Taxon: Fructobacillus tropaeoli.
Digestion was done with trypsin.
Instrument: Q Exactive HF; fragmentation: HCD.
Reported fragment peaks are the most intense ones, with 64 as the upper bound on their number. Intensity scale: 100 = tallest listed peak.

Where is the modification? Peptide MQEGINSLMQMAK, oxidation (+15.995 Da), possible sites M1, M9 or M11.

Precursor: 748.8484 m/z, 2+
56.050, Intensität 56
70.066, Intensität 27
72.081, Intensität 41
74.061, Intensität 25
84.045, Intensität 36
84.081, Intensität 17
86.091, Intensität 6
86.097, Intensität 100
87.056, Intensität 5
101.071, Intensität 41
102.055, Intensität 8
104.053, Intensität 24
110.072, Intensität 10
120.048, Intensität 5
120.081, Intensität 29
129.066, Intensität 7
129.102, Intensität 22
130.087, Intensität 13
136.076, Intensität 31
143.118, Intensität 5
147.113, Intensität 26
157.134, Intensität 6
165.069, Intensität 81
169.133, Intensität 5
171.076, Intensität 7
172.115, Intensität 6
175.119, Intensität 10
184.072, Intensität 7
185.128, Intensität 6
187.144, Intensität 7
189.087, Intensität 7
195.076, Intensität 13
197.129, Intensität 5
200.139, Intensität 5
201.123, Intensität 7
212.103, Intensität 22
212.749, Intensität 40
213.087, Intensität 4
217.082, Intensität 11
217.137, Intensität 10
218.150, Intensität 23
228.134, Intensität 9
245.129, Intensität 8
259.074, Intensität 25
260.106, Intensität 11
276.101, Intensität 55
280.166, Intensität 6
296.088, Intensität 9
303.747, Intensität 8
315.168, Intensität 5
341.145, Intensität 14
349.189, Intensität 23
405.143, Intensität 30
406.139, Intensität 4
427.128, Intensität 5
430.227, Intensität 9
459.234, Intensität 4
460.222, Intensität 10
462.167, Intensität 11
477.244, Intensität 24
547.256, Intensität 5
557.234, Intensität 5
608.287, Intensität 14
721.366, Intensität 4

The modification is located at M1, i.e. M(+15.99)QEGINSLMQMAK. Ion(s) b2 at 276.101, b3 at 405.143 and y5 at 608.287: match for M1, no match for M9. The evidence from b2 at 276.101, b3 at 405.143 and y4 at 477.244 fits M1 and not M11.

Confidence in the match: 99%
Fragment matches: 84.045 -> Imm-E-H2O; 84.081 -> Imm-K-NH3; 86.097 -> Imm-L/I; 87.056 -> Imm-N; 101.071 -> Imm-Q; 102.055 -> Imm-E; 104.053 -> Imm-M; 120.048 -> a1; 129.102 -> y1-H2O; 130.087 -> y1-NH3; 147.113 -> y1; 200.139 -> y2-H2O; 201.123 -> y2-NH3; 212.103 -> b2-CH4SO; 218.150 -> y2; 259.074 -> b2-NH3; 276.101 -> b2; 315.168 -> internal INS; 341.145 -> b3-CH4SO; 349.189 -> y3; 405.143 -> b3; 459.234 -> y4-H2O; 460.222 -> y4-NH3; 462.167 -> b4; 477.244 -> y4; 557.234 -> b5-H2O; 608.287 -> y5; 721.366 -> y6